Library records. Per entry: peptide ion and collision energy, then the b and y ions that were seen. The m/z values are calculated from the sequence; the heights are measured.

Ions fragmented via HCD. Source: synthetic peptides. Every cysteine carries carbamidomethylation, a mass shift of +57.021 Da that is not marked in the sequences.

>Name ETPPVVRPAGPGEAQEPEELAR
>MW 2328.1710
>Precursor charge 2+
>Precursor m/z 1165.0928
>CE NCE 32
175.119 | 44 [y(1)]
328.150 | 5 [b(3)]
359.240 | 34 [y(3)]
488.283 | 44 [y(4)]
714.378 | 100 [y(6)]
779.441 | 33 [b(7)]
843.421 | 7 [y(7)]
853.926 | 9 [y(16)^2+]
947.531 | 5 [b(9)]
1042.516 | 69 [y(9)]
1050.048 | 50 [y(20)^2+]
1100.572 | 97 [y(21)^2+]
1287.669 | 24 [b(13)]
1325.633 | 11 [y(12)]
1358.706 | 6 [b(14)]
1382.655 | 8 [y(13)]
1453.692 | 4 [y(14)]
1486.765 | 11 [b(15)]
1550.745 | 56 [y(15)]
1615.807 | 39 [b(16)]
1841.903 | 10 [b(18)]
1970.945 | 7 [b(19)]

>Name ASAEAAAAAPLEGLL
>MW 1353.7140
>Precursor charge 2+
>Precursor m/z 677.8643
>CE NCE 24
132.102 | 12 [y(1)]
159.076 | 2 [b(2)]
230.114 | 2 [b(3)]
245.186 | 12 [y(2)]
302.207 | 7 [y(3)]
359.156 | 11 [b(4)]
430.193 | 17 [b(5)]
431.250 | 7 [y(4)]
501.230 | 34 [b(6)]
572.267 | 36 [b(7)]
641.387 | 100 [y(6)]
643.305 | 59 [b(8)]
712.424 | 54 [y(7)]
714.342 | 67 [b(9)]
783.461 | 11 [y(8)]
811.394 | 2 [b(10)]
854.498 | 12 [y(9)]
924.479 | 6 [b(11)]
925.535 | 5 [y(10)]
996.572 | 2 [y(11)]
1053.521 | 7 [b(12)]
1110.543 | 58 [b(13)]
1223.627 | 5 [b(14)]

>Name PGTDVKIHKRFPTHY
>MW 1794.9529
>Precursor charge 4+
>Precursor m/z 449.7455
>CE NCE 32
155.081 | 20 [b(2)]
182.081 | 59 [y(1)]
256.129 | 19 [b(3)]
319.140 | 17 [y(2)]
356.205 | 2 [b(7)^2+]
362.526 | 6 [y(8)^3+]
371.156 | 100 [b(4)]
400.221 | 7 [y(9)^3+]
420.188 | 2 [y(3)]
442.919 | 14 [y(10)^3+]
470.225 | 7 [b(5)]
474.756 | 11 [y(7)^2+]
475.942 | 71 [y(11)^3+]
493.281 | 3 [b(13)^3+]
514.284 | 9 [y(12)^3+]
517.241 | 5 [y(4)]
538.967 | 9 [b(14)^3+]
543.286 | 51 [y(8)^2+]
547.967 | 11 [y(13)^3+]
566.974 | 47 [y(14)^3+]
598.320 | 6 [b(6)]
599.828 | 62 [y(9)^2+]
640.367 | 3 [b(11)^2+]
663.875 | 35 [y(10)^2+]
713.409 | 6 [y(11)^2+]
739.417 | 4 [b(13)^2+]
770.923 | 12 [y(12)^2+]
820.410 | 4 [y(6)]
948.505 | 7 [y(7)]
1085.564 | 3 [y(8)]

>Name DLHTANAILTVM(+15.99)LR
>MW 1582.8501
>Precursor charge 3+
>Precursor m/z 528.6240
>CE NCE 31
175.119 | 3 [y(1)]
267.657 | 3 [y(4)^2+]
288.203 | 3 [y(2)]
318.181 | 2 [y(5)^2+]
326.656 | 2 [b(6)^2+]
362.175 | 8 [b(7)^2+]
366.177 | 7 [b(3)]
374.723 | 3 [y(6)^2+]
418.717 | 1 [b(8)^2+]
435.238 | 12 [y(3)]
467.225 | 6 [b(4)]
534.307 | 21 [y(4)]
538.262 | 6 [b(5)]
635.354 | 58 [y(5)]
652.305 | 21 [b(6)]
723.342 | 100 [b(7)]
748.439 | 60 [y(6)]
836.426 | 23 [b(8)]
861.523 | 2 [y(7)]
949.510 | 2 [b(9)]

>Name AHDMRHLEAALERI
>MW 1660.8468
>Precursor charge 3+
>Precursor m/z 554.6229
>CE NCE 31
209.103 | 42 [b(2)]
288.203 | 2 [y(2)]
324.130 | 15 [b(3)]
455.171 | 2 [b(4)]
604.349 | 21 [y(10)^2+]
669.869 | 37 [y(11)^2+]
687.833 | 1 [b(12)^2+]
727.383 | 100 [y(12)^2+]
795.912 | 2 [y(13)^2+]

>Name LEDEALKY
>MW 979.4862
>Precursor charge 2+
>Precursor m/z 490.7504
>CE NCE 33
182.081 | 23 [y(1)]
243.134 | 55 [b(2)]
310.176 | 100 [y(2)]
358.161 | 19 [b(3)]
423.260 | 22 [y(3)]
487.203 | 3 [b(4)]
494.297 | 20 [y(4)]
558.241 | 23 [b(5)]
623.340 | 15 [y(5)]
738.367 | 70 [y(6)]
867.409 | 49 [y(7)]